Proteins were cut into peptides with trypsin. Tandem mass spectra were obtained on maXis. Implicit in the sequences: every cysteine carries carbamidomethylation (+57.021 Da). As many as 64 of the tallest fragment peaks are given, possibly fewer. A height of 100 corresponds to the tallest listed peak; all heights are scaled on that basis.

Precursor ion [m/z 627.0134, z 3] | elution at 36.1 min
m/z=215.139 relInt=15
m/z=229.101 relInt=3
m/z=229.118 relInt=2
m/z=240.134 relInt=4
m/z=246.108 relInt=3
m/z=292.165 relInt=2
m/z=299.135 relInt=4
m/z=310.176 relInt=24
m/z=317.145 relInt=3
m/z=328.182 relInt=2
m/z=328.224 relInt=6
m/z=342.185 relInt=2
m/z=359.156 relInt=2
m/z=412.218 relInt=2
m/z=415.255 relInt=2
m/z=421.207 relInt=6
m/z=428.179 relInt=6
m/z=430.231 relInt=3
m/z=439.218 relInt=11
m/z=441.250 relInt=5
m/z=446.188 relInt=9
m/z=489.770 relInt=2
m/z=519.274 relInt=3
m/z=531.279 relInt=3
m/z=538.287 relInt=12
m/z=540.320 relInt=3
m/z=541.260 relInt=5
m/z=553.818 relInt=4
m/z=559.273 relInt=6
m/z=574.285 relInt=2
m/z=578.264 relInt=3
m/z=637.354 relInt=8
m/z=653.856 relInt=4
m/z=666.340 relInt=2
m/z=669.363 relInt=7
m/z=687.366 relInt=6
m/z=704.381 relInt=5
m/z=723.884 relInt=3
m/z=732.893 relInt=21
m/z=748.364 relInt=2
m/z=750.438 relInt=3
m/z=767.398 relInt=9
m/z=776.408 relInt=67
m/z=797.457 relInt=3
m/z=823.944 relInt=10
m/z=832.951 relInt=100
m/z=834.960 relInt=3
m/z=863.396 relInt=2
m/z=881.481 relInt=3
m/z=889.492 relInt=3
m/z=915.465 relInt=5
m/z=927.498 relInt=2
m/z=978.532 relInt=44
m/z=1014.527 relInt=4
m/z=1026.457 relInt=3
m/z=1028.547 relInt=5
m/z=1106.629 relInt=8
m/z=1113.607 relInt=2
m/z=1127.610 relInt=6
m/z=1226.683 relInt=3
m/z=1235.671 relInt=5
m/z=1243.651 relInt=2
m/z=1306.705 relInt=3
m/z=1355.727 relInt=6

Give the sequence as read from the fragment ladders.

The precursor m/z of 627.0134 at charge 3+ translates to a neutral mass of 1878.018 Da.

y series | from C-terminus | start H2O + H+ (19.018):
y2 310.176: +291.158 = possibly K + Y (order not shown)
y3 439.218: +129.042 = E
y4 538.287: +99.069 = V
y5 637.354: +99.067 = V
y6 750.438: +113.084 = L/I
y7 881.481: +131.043 = M
y8 978.532: +97.051 = P
y9 1106.629: +128.097 = K
y10 1235.671: +129.042 = E
y11 1306.705: +71.034 = A
What remains between the final y ion and the whole peptide (MH+)? 572.32 = unidentified residues

Take a proton (1.007) as the start and read the b series from the N-terminus:
b2 215.139: +214.132 = possibly L/I + T (order not shown)
b3 328.224: +113.085 = L/I
b4 415.255: +87.031 = S

From b 415.255, y 1306.705 and the neutral mass: 158.07 = possibly A + S, or G + T (order not shown)

Partial sequence: <214.132>LS<158.07>AEKPMLVVE<291.158>. Each L may be isoleucine.

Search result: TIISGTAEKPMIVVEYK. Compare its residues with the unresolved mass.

The gap of 214.132 is TI, calculated 214.132.
The gap of 158.07 is GT, calculated 158.069.
The gap of 291.158 is YK, calculated 291.158.
Whole peptide: calculated 1878.017 Da, measured 1878.018.

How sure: almost certain
Annotated peaks: y2 310.176, y3 439.218, y4 538.287, y5 637.354, y6 750.438, y7 881.481, y8 978.532, y8 2+ 489.770, y9 1106.629, y9 2+ 553.818, y10 1235.671, y11 1306.705, y11 2+ 653.856, y12 2+ 704.381, y13 2+ 732.893, y14 2+ 776.408, y15 2+ 832.951, y16 2+ 889.492, b2 215.139, b3 328.224, b4 415.255, y2-H2O 292.165, y3-H2O 421.207, y13-H2O 2+ 723.884, y14-H2O 2+ 767.398, y15-H2O 2+ 823.944, internal PM 229.101, internal VE 229.118, internal SGT 246.108, internal SGTA 317.145, internal PMI 342.185, internal GTAE 359.156, internal TAEK 430.231, internal PMIV 441.250, internal PMIVV 540.320, internal PMIVVE 669.363